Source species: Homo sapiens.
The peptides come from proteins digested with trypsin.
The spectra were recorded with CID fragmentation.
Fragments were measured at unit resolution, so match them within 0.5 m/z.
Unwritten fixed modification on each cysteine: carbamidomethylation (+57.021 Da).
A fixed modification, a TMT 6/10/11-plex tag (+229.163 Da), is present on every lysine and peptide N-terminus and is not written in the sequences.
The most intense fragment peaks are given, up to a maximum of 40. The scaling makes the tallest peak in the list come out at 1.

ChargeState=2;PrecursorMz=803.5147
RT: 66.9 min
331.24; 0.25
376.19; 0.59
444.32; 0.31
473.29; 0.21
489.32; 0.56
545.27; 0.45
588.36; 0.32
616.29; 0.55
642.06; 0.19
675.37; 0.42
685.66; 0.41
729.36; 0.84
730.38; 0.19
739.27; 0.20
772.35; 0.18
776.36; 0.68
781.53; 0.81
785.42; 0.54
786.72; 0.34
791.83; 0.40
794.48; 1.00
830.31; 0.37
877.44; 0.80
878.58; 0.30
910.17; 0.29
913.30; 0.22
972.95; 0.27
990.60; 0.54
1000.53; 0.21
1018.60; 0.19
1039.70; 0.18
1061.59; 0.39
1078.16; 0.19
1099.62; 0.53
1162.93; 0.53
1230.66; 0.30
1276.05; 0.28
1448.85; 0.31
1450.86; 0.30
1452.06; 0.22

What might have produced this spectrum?
TLTALTTSVLK - 99%

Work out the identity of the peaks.
b1 = 331.24, y1 = 376.19, b2 = 444.32, y2 = 489.32, b3 = 545.27, y3 = 588.36, b4 = 616.29, y4 = 675.37, b5 = 729.36, b5 isotope = 730.38, y5 = 776.36, p-H2O++ = 794.48, b6 = 830.31, y6 = 877.44, y6 isotope = 878.58, y7 = 990.60, b8-H2O = 1000.53, b8 = 1018.60, y8 = 1061.59, b9-H2O = 1099.62, b10 = 1230.66

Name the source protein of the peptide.
CD81 antigen (CD81, P60033), residues 161 to 171.